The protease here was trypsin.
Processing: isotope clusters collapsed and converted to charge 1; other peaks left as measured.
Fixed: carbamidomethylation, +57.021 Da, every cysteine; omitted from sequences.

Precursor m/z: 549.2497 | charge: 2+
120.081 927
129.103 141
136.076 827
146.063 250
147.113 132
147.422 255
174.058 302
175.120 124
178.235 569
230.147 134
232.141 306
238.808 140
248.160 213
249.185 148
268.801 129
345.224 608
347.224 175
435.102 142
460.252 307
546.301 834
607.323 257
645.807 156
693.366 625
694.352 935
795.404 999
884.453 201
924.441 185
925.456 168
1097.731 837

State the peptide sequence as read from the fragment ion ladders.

Precursor: m/z 549.2497; charge: 2+; neutral mass: 1096.485 Da.

y series, read from the C-terminus, starting from water plus a proton (19.018):
y1 175.120: +156.102 = R
y2 232.141: +57.021 = G
y3 345.224: +113.083 = L/I
y4 460.252: +115.028 = D
y5 607.323: +147.071 = F
y6 694.352: +87.029 = S
y7 795.404: +101.052 = T
y8 924.441: +129.037 = E
End of the y ladder to MH+: 173.05 = M with the terminal +42.01

Answer: the peptide is [Acetyl]-METSFDIGR, with calculated mass 1096.486 Da. The steps do not tell L from I, so the letters chosen there are not shown by the ladders.

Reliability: near certain, 99%
Fragment ions: 120.081 [F immonium], 146.063 [a1], 174.058 [b1], 175.120 [y1], 232.141 [y2], 345.224 [y3], 460.252 [y4], 607.323 [y5], 694.352 [y6], 795.404 [y7], 924.441 [y8]